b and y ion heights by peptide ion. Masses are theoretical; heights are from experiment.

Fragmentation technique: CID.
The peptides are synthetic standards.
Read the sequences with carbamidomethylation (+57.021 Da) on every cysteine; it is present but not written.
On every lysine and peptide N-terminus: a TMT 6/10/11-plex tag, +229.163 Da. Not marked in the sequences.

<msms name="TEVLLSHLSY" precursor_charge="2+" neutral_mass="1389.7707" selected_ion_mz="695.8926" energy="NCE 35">
<mz_values>269.113 382.197 460.260 505.298 519.256 559.329 561.840 605.356 606.288 672.413 719.372 785.497 832.456 872.529 1009.588 1122.672</mz_values>
<intensity_values>2.00 1.00 3.00 98.00 5.00 4.00 74.02 100.00 25.00 10.00 2.00 21.00 1.00 27.00 5.00 2.00</intensity_values>
<ion>"y2" "y3" "b2" "b7^2" "y4" "b3" "b8^2" "b9^2" "y5" "b4" "y6" "b5" "y7" "b6" "b7" "b8"</ion>
</msms>

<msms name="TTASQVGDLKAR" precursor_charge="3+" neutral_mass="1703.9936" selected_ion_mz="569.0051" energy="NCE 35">
<mz_values>175.119 246.156 302.211 331.218 358.753 416.266 432.266 444.777 494.311 503.303 558.340 590.335 601.856 603.414 637.375 687.899 716.498 718.393 730.430 765.948 817.462 831.525 874.483 888.546 987.615 989.510</mz_values>
<intensity_values>5.00 2.00 2.00 4.00 100.00 5.00 4.00 3.00 4.00 8.00 6.00 5.00 6.00 2.00 9.00 17.00 8.00 16.00 18.01 26.00 4.00 2.00 2.00 6.00 2.00 29.00</intensity_values>
<ion>"y1" "y2" "y3^2" "b1" "y4^2" "y5^2" "b2" "y6^2" "y7^2" "b3" "y8^2" "b4" "y9^2" "y3" "y10^2" "y11^2" "y4" "b5" "b10^2" "b11^2" "b6" "y5" "b7" "y6" "y7" "b8"</ion>
</msms>

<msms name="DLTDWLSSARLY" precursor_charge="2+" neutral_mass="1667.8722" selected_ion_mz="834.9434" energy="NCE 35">
<mz_values>345.197 451.266 458.281 498.269 522.303 559.329 609.336 662.848 674.356 687.864 696.367 744.406 809.452 860.435 973.519 995.531 1060.551 1110.558 1147.583 1211.605 1218.620 1324.690</mz_values>
<intensity_values>13.00 1.00 6.00 2.00 2.00 7.00 4.00 1.00 100.00 29.00 12.00 11.00 8.00 14.00 14.00 95.02 5.00 7.00 2.00 10.00 2.00 12.00</intensity_values>
<ion>"b1" "y3" "b2" "y8^2" "y4" "b3" "y5" "y11^2" "b4" "b10^2" "y6" "b11^2" "y7" "b5" "b6" "y8" "b7" "y9" "b8" "y10" "b9" "y11"</ion>
</msms>

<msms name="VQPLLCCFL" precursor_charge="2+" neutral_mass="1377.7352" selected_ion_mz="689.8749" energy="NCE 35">
<mz_values>279.170 329.239 439.201 457.297 599.232 667.434 712.316 780.518 922.453 940.549 1100.579</mz_values>
<intensity_values>11.11 22.22 22.22 61.13 66.65 94.43 16.66 100.00 33.33 38.89 16.66</intensity_values>
<ion>"y2" "b1" "y3" "b2" "y4" "b4" "y5" "b5" "y7" "b6" "b7"</ion>
</msms>

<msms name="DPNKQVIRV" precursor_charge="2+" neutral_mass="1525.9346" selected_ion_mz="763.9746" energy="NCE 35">
<mz_values>345.197 486.340 570.843 591.880 627.385 705.435 1182.752</mz_values>
<intensity_values>7.00 1.00 1.00 100.00 1.00 11.00 11.00</intensity_values>
<ion>"b1" "y4" "b6^2" "y8^2" "b7^2" "b8^2" "y8"</ion>
</msms>

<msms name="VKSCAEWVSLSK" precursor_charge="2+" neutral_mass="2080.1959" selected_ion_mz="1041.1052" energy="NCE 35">
<mz_values>329.239 376.276 463.308 567.323 576.392 660.363 663.424 686.497 698.361 709.897 753.413 762.492 773.529 809.955 853.471 876.990 933.559 948.572 1004.596 1077.614 1133.639 1148.651 1308.682 1319.718 1395.714 1418.787 1505.819 1618.903 1705.935 1752.972</mz_values>
<intensity_values>7.00 29.00 52.98 22.00 25.00 29.00 93.02 46.00 2.00 23.00 21.00 48.00 14.00 6.00 13.00 87.99 11.00 77.98 28.00 18.01 100.00 22.00 21.00 58.98 50.98 85.01 30.00 21.00 22.00 18.99</intensity_values>
<ion>"b1" "y1" "y2" "b6^2" "y3" "b7^2" "y4" "b2" "y10^2" "b8^2" "b9^2" "y5" "b3" "b10^2" "b11^2" "y11^2" "b4" "y6" "b5" "y7" "b6" "y8" "y9" "b7" "y10" "b8" "b9" "b10" "b11" "y11"</ion>
</msms>

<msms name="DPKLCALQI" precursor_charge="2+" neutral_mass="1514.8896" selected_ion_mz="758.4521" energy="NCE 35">
<mz_values>345.197 442.250 456.800 536.815 537.831 572.333 586.357 628.875 692.905 717.396 799.508 912.592 1143.660 1171.707 1256.744</mz_values>
<intensity_values>38.99 5.00 6.00 15.00 4.00 39.99 3.00 54.98 100.00 1.00 5.00 9.00 4.00 52.98 8.00</intensity_values>
<ion>"b1" "b2" "b4^2" "b5^2" "y7^2" "b6^2" "y8^2" "b7^2" "b8^2" "y6" "b3" "b4" "b6" "y8" "b7"</ion>
</msms>

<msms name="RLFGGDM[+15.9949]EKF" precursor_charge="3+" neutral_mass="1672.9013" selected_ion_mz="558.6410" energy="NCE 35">
<mz_values>438.250 523.344 760.467 799.422</mz_values>
<intensity_values>100.00 9.09 9.09 13.64</intensity_values>
<ion>"b6^2" "y2" "b5" "y4"</ion>
</msms>

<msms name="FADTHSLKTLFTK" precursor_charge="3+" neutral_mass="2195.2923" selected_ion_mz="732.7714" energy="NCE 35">
<mz_values>376.276 377.239 448.276 477.323 563.303 598.394 624.392 654.936 664.350 679.895 698.452 737.476 786.961 801.409 817.506 838.524 860.495 888.441 910.538 1001.525 1195.781 1308.865</mz_values>
<intensity_values>37.50 20.84 8.33 20.84 100.00 16.66 66.65 12.50 12.50 50.00 37.50 12.50 37.50 12.50 100.00 37.50 20.84 16.66 37.50 8.33 4.17 8.33</intensity_values>
<ion>"y1" "b1" "b2" "y2" "b3" "y6^2" "y3" "y7^2" "b4" "b8^2" "y8^2" "y4" "b10^2" "b5" "y10^2" "y5" "b11^2" "b6" "y12^2" "b7" "y6" "y7"</ion>
</msms>

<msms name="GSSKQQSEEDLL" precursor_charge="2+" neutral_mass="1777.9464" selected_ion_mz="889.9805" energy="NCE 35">
<mz_values>537.819 581.335 645.856 659.856 703.372 710.378 767.891 818.514 824.433 833.389 946.572 1074.631</mz_values>
<intensity_values>3.00 3.00 6.00 3.00 1.00 12.00 100.00 2.00 30.00 6.00 2.00 1.00</intensity_values>
<ion>"b6^2" "b7^2" "b8^2" "y9^2" "y10^2" "b9^2" "b10^2" "b4" "b11^2" "y7" "b5" "b6"</ion>
</msms>